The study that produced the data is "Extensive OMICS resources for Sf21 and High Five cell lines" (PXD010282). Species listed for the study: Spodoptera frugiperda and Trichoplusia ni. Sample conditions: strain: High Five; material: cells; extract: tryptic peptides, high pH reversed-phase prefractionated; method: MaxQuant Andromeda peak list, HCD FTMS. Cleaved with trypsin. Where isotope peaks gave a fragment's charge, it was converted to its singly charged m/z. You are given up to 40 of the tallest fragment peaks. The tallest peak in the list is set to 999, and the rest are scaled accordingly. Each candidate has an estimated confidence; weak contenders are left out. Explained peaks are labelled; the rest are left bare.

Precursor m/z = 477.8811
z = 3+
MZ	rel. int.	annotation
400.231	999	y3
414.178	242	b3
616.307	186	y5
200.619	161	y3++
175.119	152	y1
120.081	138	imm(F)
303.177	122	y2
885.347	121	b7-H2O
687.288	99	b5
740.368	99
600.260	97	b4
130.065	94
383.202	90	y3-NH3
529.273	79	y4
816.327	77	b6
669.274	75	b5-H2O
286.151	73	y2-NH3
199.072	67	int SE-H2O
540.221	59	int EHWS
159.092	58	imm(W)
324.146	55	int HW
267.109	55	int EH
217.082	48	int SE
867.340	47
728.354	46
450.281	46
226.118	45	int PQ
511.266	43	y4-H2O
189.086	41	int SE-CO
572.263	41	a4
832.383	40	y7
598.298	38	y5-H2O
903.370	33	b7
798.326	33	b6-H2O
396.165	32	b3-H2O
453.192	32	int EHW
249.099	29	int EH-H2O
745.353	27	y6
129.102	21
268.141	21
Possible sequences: {"FEHWSESEPQR": "99%"}
Precursor error: -0.0 ppm | Share of listed intensity explained: 90% | Source protein: LIM domain and actin-binding protein 1 isoform X1 (LOC113496135, A0A7E5VRU4) | Location: 641-651 | Neutral mass: 1430.621 Da | Residues whose order the peaks leave open: F1-H3